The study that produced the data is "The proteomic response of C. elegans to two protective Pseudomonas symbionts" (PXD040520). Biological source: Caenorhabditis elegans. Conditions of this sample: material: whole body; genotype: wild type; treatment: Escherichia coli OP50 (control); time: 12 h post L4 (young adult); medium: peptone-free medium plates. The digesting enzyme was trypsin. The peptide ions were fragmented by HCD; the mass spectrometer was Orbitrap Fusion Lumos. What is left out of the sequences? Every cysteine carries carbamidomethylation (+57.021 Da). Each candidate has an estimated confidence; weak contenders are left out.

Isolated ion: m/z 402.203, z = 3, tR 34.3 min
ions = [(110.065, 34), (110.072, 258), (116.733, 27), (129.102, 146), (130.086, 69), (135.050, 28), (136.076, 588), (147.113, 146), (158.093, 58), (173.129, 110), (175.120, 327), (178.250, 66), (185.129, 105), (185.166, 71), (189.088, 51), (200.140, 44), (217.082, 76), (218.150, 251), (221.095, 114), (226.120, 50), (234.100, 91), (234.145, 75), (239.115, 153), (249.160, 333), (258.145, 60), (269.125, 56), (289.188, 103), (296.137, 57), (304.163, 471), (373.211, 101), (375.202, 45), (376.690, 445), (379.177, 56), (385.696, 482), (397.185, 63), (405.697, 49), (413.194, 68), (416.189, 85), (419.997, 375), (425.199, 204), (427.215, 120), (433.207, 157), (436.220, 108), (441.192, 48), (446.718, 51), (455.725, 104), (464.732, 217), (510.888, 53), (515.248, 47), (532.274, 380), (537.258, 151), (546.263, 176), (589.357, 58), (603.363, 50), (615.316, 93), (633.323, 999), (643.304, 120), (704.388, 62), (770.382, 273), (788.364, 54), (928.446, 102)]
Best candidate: LYGTHTVEER
Probability correct: 99%
Elemental formula: C52H81N15O18 | Calculated mass: 1203.5884 Da | Explained intensity: 67% | Backbone bonds with an ion: 9 of 9 | Organism: Caenorhabditis elegans | Order not shown by the fragments: none
Assigned peaks: 175.12 (y1), 304.16 (y2), 433.21 (y3), 532.27 (y4), 633.32 (y5), 770.38 (y6), 385.70 (y6++), 436.22 (y7++), 928.45 (y8), 464.73 (y8++), 546.26 (y9++), 158.09 (y1-NH3), 515.25 (y4-NH3), 615.32 (y5-H2O), 376.69 (y6-H2O++), 427.22 (y7-H2O++), 455.73 (y8-H2O++), 537.26 (y9-H2O++), 249.16 (a2), 221.10 (internal YG), 239.12 (internal TH), 296.14 (internal GTH), 397.19 (internal GTHT), 110.07 (imm. H), 136.08 (imm. Y)